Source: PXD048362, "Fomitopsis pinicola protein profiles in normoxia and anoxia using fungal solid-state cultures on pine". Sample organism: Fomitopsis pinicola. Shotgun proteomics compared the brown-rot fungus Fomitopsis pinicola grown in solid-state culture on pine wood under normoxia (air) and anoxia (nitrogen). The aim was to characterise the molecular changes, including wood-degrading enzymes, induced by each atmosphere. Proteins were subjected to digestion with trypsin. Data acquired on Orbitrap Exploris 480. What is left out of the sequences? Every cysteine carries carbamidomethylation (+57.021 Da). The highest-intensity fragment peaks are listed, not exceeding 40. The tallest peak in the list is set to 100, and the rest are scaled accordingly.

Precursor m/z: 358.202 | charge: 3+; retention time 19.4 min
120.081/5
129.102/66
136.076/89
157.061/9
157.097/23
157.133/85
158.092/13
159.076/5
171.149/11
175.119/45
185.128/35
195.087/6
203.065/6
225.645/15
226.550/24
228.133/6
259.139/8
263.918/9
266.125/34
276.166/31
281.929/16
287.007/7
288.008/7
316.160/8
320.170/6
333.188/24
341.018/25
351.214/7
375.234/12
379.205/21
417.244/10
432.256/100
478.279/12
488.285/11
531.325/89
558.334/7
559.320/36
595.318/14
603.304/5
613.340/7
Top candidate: AGHIVYGVTR, probability 99%
Modifications: none
Calculated monoisotopic mass: 1071.5825 Da
Share of listed intensity explained: 41%
Backbone bonds with an ion: 7 of 9
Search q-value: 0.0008
Order not fixed by the main ion series: A1-H3
Peak labels:
120.081/5 = unknown
129.102/66 = unknown
136.076/89 = imm(Y)
157.061/9 = unknown
157.097/23 = unknown
157.133/85 = unknown
158.092/13 = y1-NH3
159.076/5 = unknown
171.149/11 = unknown
175.119/45 = y1
185.128/35 = unknown
195.087/6 = unknown
203.065/6 = unknown
225.645/15 = unknown
226.550/24 = unknown
228.133/6 = unknown
259.139/8 = y2-NH3
263.918/9 = unknown
266.125/34 = b3
276.166/31 = y2
281.929/16 = unknown
287.007/7 = unknown
288.008/7 = unknown
316.160/8 = unknown
320.170/6 = unknown
333.188/24 = unknown
341.018/25 = unknown
351.214/7 = a4
375.234/12 = y3
379.205/21 = b4
417.244/10 = unknown
432.256/100 = y4
478.279/12 = b5
488.285/11 = unknown
531.325/89 = unknown
558.334/7 = unknown
559.320/36 = unknown
595.318/14 = y5
603.304/5 = unknown
613.340/7 = unknown